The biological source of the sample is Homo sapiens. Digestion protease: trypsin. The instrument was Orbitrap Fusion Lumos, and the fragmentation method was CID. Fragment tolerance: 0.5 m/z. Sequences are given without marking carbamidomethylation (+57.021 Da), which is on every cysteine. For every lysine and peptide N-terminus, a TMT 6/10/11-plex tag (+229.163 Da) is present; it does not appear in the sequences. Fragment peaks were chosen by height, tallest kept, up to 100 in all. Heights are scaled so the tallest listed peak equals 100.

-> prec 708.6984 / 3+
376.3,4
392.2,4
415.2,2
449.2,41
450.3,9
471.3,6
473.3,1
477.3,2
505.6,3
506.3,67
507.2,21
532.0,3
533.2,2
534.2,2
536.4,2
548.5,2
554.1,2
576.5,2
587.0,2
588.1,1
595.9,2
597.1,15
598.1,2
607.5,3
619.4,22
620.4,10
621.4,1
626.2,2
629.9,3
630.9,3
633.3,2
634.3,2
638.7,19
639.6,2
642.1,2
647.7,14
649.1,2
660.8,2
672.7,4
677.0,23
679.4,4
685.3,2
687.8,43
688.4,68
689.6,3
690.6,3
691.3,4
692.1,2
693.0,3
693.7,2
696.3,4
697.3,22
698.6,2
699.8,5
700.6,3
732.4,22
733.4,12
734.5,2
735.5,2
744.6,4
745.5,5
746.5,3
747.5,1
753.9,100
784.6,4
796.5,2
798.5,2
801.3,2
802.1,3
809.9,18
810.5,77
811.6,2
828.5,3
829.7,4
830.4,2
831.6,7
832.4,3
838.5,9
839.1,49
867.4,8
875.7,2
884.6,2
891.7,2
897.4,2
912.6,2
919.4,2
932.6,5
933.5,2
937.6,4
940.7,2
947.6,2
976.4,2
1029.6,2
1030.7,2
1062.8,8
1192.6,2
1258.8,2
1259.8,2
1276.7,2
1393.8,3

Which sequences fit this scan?
1. LQPMESNYTVLIGGCGR (prob. 99%)

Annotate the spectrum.
  392.2 y3
  449.2 y4
  450.3 y4 M+1
  471.3 b2
  506.3 y5
  507.2 y5 M+1
  597.1 b8^2
  619.4 y6
  620.4 y6 M+1
  647.7 b9^2
  687.8 b10-H2O^2
  697.3 b10^2
  732.4 y7
  733.4 y7 M+1
  753.9 b11^2
  809.9 b12^2
  828.5 b5
  831.6 y8
  832.4 y8 M+1
  838.5 b13^2
  867.4 b14^2
  932.6 y9
  933.5 y9 M+1
  1029.6 b7
  1030.7 b7 M+1

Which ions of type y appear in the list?
y3, y4, y5, y6, y7, y8 and y9.

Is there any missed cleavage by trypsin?
There are none.